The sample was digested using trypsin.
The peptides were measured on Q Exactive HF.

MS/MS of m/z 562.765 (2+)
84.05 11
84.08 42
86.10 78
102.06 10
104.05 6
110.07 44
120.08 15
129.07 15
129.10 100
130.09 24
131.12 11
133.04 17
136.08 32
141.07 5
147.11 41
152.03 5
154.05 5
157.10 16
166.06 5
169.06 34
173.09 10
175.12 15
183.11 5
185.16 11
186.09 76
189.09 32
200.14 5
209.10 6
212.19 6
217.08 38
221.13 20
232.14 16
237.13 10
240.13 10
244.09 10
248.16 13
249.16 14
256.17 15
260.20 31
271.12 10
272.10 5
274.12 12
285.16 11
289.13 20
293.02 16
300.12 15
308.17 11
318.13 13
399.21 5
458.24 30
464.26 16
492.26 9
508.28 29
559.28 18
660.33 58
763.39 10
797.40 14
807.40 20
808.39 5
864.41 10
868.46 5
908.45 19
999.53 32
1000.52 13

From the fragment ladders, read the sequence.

Charge 2+ and m/z 562.765 put the neutral mass of the precursor at 1123.515 Da.

y ions: C-terminus first, starting mass water plus a proton (19.018):
y1 175.12: +156.10 = R
y2 232.14: +57.02 = G
y4 458.24: +226.10 = tentatively E + P, order unknown
y5 559.28: +101.04 = T
y6 660.33: +101.05 = T
y7 807.40: +147.07 = F
y8 908.45: +101.05 = T
Between the last y ion and the whole peptide (MH+): 216.07 = tentatively D + T, or E + S, order unknown

b series, reading in from the N-terminus, initial value a proton (1.007):
b2 217.08: +216.07 = tentatively D + T, or E + S, order unknown
b3 318.13: +101.05 = T

Partial sequence: {216.07}TFTT{226.10}GR.

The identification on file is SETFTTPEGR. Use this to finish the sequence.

SE accounts for the 216.07 gap (calc. 216.075).
PE accounts for the 226.10 gap (calc. 226.095).
The whole peptide comes to 1123.515 Da, against 1123.515 measured.

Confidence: very strong
Fragment matches: immonium E-H2O = 84.05, immonium E = 102.06, immonium F = 120.08, y1+ = 175.12, a2+ = 189.09, b2+ = 217.08, y2+ = 232.14, b3-H2O+ = 300.12, b3+ = 318.13, y4+ = 458.24, y5+ = 559.28, y6+ = 660.33, y7+ = 807.40, y8+ = 908.45